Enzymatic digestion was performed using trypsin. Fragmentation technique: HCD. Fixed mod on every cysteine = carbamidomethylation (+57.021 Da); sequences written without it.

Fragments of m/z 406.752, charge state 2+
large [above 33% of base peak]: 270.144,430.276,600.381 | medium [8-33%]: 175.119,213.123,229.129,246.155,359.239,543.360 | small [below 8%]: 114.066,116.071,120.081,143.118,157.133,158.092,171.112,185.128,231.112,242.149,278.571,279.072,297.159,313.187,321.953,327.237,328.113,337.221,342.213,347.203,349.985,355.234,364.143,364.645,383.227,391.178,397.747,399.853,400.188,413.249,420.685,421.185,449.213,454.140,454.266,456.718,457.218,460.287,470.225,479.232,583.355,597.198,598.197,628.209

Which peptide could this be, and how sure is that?
- (+42.01)-GIGLAIAR 99%

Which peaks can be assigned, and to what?
600.38 y6+ | 430.28 y4+ | 270.14 b3+ | 213.12 b2+ | 543.36 y5+ | 175.12 y1+ | 359.24 y3+ | 246.16 y2+ | 229.13 y2-NH3+ | 185.13 a2+ | 242.15 a3+ | 143.12 internal IG-CO | 383.23 b4+ | 397.75 prec-H2O++ | 171.11 internal IG | 158.09 y1-NH3+ | 342.21 y3-NH3+ | 355.23 a4+ | 583.36 y6-NH3+ | 413.25 y4-NH3+ | 454.27 b5+

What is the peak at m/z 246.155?
m/z 246.155 = y2+; the last 2 residues (AR), charge 1+.

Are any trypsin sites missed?
No site was missed.

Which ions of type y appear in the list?
y1, y2, y3, y4, y5 and y6.